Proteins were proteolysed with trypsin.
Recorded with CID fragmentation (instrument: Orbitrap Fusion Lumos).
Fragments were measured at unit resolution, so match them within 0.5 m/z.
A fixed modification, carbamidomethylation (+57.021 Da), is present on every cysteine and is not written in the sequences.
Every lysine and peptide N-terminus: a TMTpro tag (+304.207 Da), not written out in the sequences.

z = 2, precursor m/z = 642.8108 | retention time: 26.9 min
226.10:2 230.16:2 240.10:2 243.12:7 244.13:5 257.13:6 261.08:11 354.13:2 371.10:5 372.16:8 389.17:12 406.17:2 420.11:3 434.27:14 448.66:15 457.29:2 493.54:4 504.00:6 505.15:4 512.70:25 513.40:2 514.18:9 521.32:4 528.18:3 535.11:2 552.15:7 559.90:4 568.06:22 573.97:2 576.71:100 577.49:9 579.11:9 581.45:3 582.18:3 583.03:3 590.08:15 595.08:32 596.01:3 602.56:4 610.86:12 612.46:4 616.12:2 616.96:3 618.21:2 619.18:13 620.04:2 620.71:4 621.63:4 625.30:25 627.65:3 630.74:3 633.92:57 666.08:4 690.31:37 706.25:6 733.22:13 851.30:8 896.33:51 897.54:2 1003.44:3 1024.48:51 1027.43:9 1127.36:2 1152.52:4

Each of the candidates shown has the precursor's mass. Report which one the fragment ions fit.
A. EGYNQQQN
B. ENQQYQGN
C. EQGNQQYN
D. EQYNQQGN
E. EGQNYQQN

E. Matches (b and y ions) = 7 for A, 3 for B, 7 for C, 4 for D and 11 for E.

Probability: 0.99
Peak annotations: y2 +QN (261.08) | y3 +Q (389.17) | y4 +Y (552.15) | y5 +N (666.08) | y7 +GQ (851.30) | b1 +E (434.27) | b3 +GQ (619.18) | b4 +N (733.22) | b5 +Y (896.33) | b6 +Q (1024.48) | b7 +Q (1152.52) | y2-H2O (243.12) | y3-H2O (371.10) | y3-NH3 (372.16) | y4-NH3 (535.11) | a1 (406.17) | prec-H2O²⁺ (633.92) | b3 iso1 (620.04)